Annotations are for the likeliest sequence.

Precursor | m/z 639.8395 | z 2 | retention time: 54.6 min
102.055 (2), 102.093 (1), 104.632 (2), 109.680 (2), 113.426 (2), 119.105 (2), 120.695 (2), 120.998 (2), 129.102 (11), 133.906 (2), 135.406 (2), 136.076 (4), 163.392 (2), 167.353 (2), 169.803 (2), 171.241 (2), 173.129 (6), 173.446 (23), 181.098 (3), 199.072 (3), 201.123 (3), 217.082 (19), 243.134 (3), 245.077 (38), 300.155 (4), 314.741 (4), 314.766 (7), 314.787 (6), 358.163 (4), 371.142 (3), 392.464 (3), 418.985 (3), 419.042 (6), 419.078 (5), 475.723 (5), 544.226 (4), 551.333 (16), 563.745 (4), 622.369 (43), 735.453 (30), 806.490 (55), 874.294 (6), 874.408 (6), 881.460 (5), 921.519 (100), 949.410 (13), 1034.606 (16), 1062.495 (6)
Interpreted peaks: [(551.333, "y_4"), (622.369, "y_5 +A"), (735.453, "y_6 +I"), (806.490, "y_7 +A"), (921.519, "y_8 +D"), (1034.606, "y_9 +I"), (245.077, "b_2 +DE"), (358.163, "b_3 +I"), (544.226, "b_5 +DA"), (217.082, "a_2"), (243.134, "int EI"), (300.155, "int IDA"), (102.055, "immonium E")]
Proposed peptide: DEIDAIATKRF
Certainty: 99%
Also possible: n/a
Modifications: none | Error: +2.3 ppm | Matched intensity: 68% | Protein match: 26S proteasome regulatory subunit 6B (PSMC4, P43686) | Taxon: Homo sapiens

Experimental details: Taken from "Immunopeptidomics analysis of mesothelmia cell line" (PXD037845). Taxon: Homo sapiens. Protease digestion: not performed. Instrument for these spectra: Orbitrap Fusion.